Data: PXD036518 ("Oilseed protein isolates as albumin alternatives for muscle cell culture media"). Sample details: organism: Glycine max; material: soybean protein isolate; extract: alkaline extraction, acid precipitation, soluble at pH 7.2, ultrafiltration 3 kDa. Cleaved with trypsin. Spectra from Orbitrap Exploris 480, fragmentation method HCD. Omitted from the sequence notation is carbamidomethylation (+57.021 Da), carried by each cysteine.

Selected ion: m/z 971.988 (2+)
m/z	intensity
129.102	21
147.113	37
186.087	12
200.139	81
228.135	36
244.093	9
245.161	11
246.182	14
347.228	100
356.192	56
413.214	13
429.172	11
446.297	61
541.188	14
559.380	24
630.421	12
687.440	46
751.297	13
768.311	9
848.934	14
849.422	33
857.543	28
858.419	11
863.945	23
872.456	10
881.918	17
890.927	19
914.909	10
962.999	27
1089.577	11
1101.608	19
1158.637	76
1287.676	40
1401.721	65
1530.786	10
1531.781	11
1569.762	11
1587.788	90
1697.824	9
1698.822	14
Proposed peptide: NLQGENEGEDK[Acetyl]GAIVTVK
Probability correct: 90%
Modifications: acetylation on K11
Elemental formula: C81H135N23O32
Matched intensity: 82%
Cleavages seen: 15 of 17
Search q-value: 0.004
Protein match: Glycinin G1 (GY1, P04776)
Location: 242-259
Neutral mass: 1941.961 Da
Residues the ladder does not order: N1-L2, E9-D10
Assignments: 147.113 [y1], 246.182 [y2], 347.228 [y3], 446.297 [y4], 559.380 [y5], 630.421 [y6], 687.440 [y7], 857.543 [y8], 1101.608 [y10], 1158.637 [y11], 1287.676 [y12], 1401.721 [y13], 1587.788 [y15], 858.419 [y16^2], 228.135 [b2], 356.192 [b3], 413.214 [b4], 129.102 [y1-H2O], 1569.762 [y15-H2O], 1698.822 [y16-NH3], 849.422 [y16-H2O^2], 768.311 [b7-NH3], 200.139 [a2], 186.087 [int(QG)], 244.093 [int(EN)], 429.172 [int(QGEN)]